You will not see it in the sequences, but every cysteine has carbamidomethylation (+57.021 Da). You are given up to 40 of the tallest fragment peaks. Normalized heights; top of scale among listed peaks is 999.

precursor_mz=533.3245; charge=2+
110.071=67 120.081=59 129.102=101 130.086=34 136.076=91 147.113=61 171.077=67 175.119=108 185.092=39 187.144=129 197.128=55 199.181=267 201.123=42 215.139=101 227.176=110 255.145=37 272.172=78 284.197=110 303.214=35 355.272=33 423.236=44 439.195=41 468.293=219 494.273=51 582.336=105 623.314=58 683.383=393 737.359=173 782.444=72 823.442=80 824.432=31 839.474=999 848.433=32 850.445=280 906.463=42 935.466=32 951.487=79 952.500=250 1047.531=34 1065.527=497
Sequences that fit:
* LLGVTNPVPR: 99%
Modified residues: none | Formula: C48H84N14O13 | Calculated monoisotopic mass: 1064.6342 Da | Precursor mass error: +0.2 ppm | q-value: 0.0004 | From protein: BACK domain-containing protein (g.39463, A0A1B6ELB0) | Position in protein: 517-526 | Neutral mass: 1064.634 Da | Stretches of unproven order: P7-V8
Fragment annotation: {"y8": 839.474, "y6": 683.383, "a2": 199.181, "y4": 468.293, "b2": 227.176, "b3": 284.197, "y1": 175.119, "y5": 582.336, "y2": 272.172, "internal PV": 197.128, "internal VT": 201.123, "y2-NH3": 255.145}

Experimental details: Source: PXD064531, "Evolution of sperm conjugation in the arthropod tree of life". Experimental condition: organism: Cuerna striata; material: spermatostyles (pooled from several males); extract: SDS-PAGE gel slice, in-gel tryptic digest; fraction: gel slice 3. Proteins were subjected to digestion with trypsin. The instrument used was Orbitrap Fusion Lumos.